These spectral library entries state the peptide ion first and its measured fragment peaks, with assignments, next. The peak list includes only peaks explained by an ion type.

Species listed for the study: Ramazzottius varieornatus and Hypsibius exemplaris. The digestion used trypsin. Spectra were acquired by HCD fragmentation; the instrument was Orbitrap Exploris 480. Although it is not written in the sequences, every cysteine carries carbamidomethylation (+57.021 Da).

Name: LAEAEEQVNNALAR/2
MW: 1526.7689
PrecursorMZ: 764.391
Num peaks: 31
157.13 35 a2
175.12 17 y1
183.08 12 internal AE-H2O
185.13 70 b2
201.09 41 internal AE
246.16 23 y2
259.09 11 internal EE
272.12 18 internal AEA
312.12 9 internal EAE-H2O
314.17 59 b3
330.13 17 internal EAE
357.21 13 a4
359.24 13 y3
385.21 22 b4
401.16 8 internal AEAE
430.28 16 y4
514.25 10 b5
544.32 17 y5
643.29 8 b6
658.37 86 y6
757.44 74 y7
771.36 9 b7
868.46 15 y8-NH3
885.49 85 y8
997.51 10 y9-NH3
1014.53 100 y9
1125.55 9 y10-H2O
1126.57 11 y10-NH3
1143.57 80 y10
1214.62 65 y11
1343.65 33 y12
Estimated confidence: firm, 99%

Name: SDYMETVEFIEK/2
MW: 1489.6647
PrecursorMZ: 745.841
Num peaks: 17
201.12 12 internal TV
203.07 22 b2
258.15 16 y2-H2O
261.09 22 internal ME
276.16 20 y2
312.15 10 internal ETV-H2O
330.16 16 internal ETV
366.13 76 b3
376.19 15 internal VEF
389.24 21 y3
536.31 36 y4
665.35 24 y5
764.42 21 y6
865.46 62 y7
976.50 20 y8-H2O
994.51 100 y8
1125.55 53 y9
Estimated confidence: firm, 99%

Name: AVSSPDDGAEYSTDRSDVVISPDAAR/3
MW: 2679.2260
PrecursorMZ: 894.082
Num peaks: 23
240.13 9 b3-H2O
258.15 11 b3
317.19 24 y3
327.16 13 b4-H2O
328.11 13 internal PDD
529.28 9 y5
616.30 17 y6
643.35 6 y12 2+
729.39 19 y7
794.90 17 y15 2+
876.43 18 y16 2+
927.54 7 y9
940.96 15 y17 2+
941.45 21 y17 2+ isotope
976.47 17 y18 2+
1004.99 47 y19 2+
1062.51 30 y20 2+
1120.00 18 y21 2+
1120.51 46 y21 2+ isotope
1159.52 7 y22-H2O 2+
1168.54 100 y22 2+
1212.04 12 y23 2+
1255.58 67 y24 2+
Estimated confidence: firm, 99%

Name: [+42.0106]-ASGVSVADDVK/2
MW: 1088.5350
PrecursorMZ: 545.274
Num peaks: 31
114.05 13 b1
129.10 13 y1-H2O
130.09 3 y1-NH3
143.12 2 internal VA-CO
145.06 4 internal SG
147.11 13 y1
157.10 6 internal GV
159.11 6 internal VS-CO
171.11 3 internal VA
183.08 16 b2-H2O
187.11 10 internal VS
201.09 7 b2
240.10 74 b3-H2O
244.13 6 internal SGV
246.18 22 y2
258.11 45 b3
302.10 9 internal ADD
329.18 8 a4
331.16 4 internal SGVS
357.18 10 b4
361.21 9 y3
373.17 4 internal SVAD
401.17 7 internal VADD
426.20 7 b5-H2O
444.21 2 b5
476.24 8 y4
547.27 30 y5
646.34 20 y6
733.37 100 y7
832.44 12 y8
889.46 12 y9
Estimated confidence: firm, 99%